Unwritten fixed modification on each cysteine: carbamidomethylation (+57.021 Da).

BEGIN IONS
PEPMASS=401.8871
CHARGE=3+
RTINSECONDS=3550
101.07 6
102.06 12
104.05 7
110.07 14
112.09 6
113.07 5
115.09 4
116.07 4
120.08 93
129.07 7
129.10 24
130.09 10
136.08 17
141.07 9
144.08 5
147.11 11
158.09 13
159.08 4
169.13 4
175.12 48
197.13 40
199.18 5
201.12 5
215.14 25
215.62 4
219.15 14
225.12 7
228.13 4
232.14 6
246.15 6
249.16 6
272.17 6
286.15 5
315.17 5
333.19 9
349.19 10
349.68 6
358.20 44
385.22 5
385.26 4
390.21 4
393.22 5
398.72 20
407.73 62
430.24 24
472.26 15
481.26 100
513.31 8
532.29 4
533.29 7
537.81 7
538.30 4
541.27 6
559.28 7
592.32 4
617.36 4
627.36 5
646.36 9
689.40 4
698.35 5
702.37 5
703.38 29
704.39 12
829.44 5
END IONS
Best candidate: ELFVREPTGR (prob. 99%)
Calculated mass: 1202.6408 Da
Error: -1.1 ppm
Share of listed intensity explained: 64%
Cleavages seen: 9 of 9
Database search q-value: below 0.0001
Stretches of unproven order: none
Peak labels: 481.26 y8^2+; 120.08 imm F; 407.73 y7^2+; 175.12 y1; 358.20 y6^2+; 215.14 a2; 430.24 y4; 398.72 y7-H2O^2+; 472.26 y8-H2O^2+; 158.09 y1-NH3; 102.06 a1; 349.19 y6-H2O^2+; 141.07 int. TG-H2O; 333.19 y3; 537.81 y9^2+; 225.12 b2-H2O; 559.28 y5; 232.14 y2; 349.68 y6-NH3^2+; 112.09 imm R-NH3; 541.27 y5-H2O; 698.35 y6-NH3; 315.17 y3-H2O; 286.15 int. RE; 627.36 b5-H2O; 215.62 y4^2+; 532.29 int. FVRE; 159.08 int. TG

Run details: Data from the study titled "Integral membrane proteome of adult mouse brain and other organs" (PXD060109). Sample from Mus musculus. Experimental condition: genotype: wild type; material: skeletal muscle; extract: integral membrane fraction (carbonate-extracted); time: adult. The enzyme used for digestion was trypsin.